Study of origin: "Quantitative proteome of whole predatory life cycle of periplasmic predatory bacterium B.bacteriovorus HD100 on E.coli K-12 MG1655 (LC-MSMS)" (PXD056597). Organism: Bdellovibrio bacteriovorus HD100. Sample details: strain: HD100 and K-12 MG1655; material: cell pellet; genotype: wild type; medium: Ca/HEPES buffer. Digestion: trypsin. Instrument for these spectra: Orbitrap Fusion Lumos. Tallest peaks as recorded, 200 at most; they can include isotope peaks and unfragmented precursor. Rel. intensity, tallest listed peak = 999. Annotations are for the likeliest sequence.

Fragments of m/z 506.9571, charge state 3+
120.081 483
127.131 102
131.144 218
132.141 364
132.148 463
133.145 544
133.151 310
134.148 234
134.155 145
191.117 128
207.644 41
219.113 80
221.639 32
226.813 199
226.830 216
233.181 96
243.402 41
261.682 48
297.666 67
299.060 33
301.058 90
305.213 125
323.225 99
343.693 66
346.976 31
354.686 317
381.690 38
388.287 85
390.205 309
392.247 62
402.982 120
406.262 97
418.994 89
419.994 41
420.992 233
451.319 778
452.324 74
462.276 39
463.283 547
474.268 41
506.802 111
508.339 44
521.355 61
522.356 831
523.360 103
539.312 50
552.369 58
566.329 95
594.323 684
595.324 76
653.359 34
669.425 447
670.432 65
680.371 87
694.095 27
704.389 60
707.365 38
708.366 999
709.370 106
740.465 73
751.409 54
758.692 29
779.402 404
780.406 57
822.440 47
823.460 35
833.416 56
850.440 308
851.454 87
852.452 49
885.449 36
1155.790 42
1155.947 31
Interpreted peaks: y1 (451.319); y2 (522.356); y2(2+) (261.682); y3 (669.425); y4 (740.465); b1 (406.262); b2 (463.283); b3 (594.323); b4 (708.366); b5 (779.402); b6 (850.440); b6-17 (833.416); a3 (566.329); a4 (680.371); a5 (751.409); a6 (822.440); internal AF-28 (191.117); internal AF (219.113); Imm-F (120.081); tag ion (305.213); reporter ion (127.131); reporter ion (131.144); reporter ion (132.141); reporter ion (132.148); reporter ion (133.145); reporter ion (133.151); reporter ion (134.148); reporter ion (134.155); y1 iso1 (452.324); y2 iso1 (523.360); b3 iso1 (595.324); y3 iso1 (670.432); b4 iso1 (709.370); b5 iso1 (780.406)
Top candidate: (tmtpro)-TGMNAAFAK(tmtpro) - 0.99
Chemical formula: C55[13C]14H113N13[15N]4O18S; Monoisotopic mass: 1517.8521 Da; Matched intensity: 74%; Cleavages seen: 8 of 8; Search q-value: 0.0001; Organism: Bdellovibrio bacteriovorus; Measured neutral mass: 1517.849 Da